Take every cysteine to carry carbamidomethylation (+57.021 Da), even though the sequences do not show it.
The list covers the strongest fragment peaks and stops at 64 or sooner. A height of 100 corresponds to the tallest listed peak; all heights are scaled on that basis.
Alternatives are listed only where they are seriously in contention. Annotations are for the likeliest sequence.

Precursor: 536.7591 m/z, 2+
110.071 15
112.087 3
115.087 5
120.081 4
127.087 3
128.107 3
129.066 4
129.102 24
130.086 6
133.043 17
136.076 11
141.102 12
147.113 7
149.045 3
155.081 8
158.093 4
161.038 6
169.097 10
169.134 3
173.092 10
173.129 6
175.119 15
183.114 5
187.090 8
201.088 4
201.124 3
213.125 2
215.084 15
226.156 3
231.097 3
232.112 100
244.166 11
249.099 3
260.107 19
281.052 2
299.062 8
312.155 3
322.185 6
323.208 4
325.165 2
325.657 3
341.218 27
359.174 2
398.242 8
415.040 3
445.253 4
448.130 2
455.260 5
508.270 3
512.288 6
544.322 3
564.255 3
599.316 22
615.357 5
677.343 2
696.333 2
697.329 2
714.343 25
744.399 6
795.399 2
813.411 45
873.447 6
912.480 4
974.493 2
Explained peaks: 147.113 is y(1) +K, 244.166 is y(2) +P, 341.218 is y(3) +P, 398.242 is y(4) +G, 455.260 is y(5) +G, 512.288 is y(6) +G, 599.316 is y(7) +S, 714.343 is y(8) +D, 813.411 is y(9) +V, 912.480 is y(10) +V, 260.107 is b(2) +CV, 359.174 is b(3) +V, 129.102 is y(1)-H2O, 130.086 is y(1)-NH3, 226.156 is y(2)-H2O, 323.208 is y(3)-H2O, 696.333 is y(8)-H2O, 795.399 is y(9)-H2O, 133.043 is a(1), 232.112 is a(2), 127.087 is internal-GP-CO, 155.081 is internal-GP
Putative peptide: CVVDSGGGPPK
How sure: near certain
Not ruled out: -
Chemical formula: C44H73N13O16S; Monoisotopic mass: 1071.5019 Da; Mass error: +1.6 ppm; Matched intensity: 61%; Cleavages seen: 10 of 10; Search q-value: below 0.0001; Source protein: Neogenin (NEO1, A0A5F9CZL9); Residues: 209-219; Protein's organism: Oryctolagus cuniculus; Measured neutral mass: 1071.504 Da

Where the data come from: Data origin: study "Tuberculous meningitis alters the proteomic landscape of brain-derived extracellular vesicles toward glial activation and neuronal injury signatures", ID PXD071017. The sample was obtained from Oryctolagus cuniculus. Brain-derived extracellular vesicles were isolated from young rabbits with tuberculous meningitis (Mycobacterium tuberculosis infection) and from age-matched uninfected controls. Label-free proteomics compared the EV protein content between infected and uninfected animals, with 5 animals per group. Sample conditions: material: brain-derived extracellular vesicles. Digest: trypsin. Source instrument: Orbitrap Exploris 240.